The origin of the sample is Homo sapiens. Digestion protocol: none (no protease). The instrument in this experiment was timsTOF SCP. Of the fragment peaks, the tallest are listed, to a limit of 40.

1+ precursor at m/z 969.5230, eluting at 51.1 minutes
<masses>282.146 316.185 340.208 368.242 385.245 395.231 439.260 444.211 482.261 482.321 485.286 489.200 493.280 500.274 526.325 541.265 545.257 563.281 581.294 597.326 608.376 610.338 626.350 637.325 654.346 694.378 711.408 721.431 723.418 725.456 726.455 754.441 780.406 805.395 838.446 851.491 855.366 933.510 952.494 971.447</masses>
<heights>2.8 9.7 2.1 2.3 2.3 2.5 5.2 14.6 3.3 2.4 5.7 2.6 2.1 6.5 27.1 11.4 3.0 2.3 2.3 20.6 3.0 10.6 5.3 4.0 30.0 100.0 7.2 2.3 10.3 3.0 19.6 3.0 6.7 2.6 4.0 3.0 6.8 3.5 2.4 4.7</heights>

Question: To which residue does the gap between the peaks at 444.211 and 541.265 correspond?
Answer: For a gap of 97.054, the match is proline (P), with residue mass 97.053.

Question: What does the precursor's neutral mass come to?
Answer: With 1.00728 as the proton mass, (m/z − 1.00728) × 1 = 968.516 Da.

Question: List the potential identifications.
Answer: SQVEPLPSL (0.95)

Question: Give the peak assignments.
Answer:
y3	316.185
int PLPS	395.231
int VEPL	439.260
b4	444.211
y5	526.325
b5	541.265
a6	626.350
b6-NH3	637.325
b6	654.346
y7	754.441
b8	838.446
p-NH3	952.494

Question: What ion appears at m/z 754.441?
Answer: m/z 754.441 is labelled y7, which refers to the last 7 residues (VEPLPSL), charge 1+.

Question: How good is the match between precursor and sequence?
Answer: The mass error is -2.2 ppm, as the calculated m/z is 969.5251.

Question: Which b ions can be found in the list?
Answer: b4, b5, b6 and b8.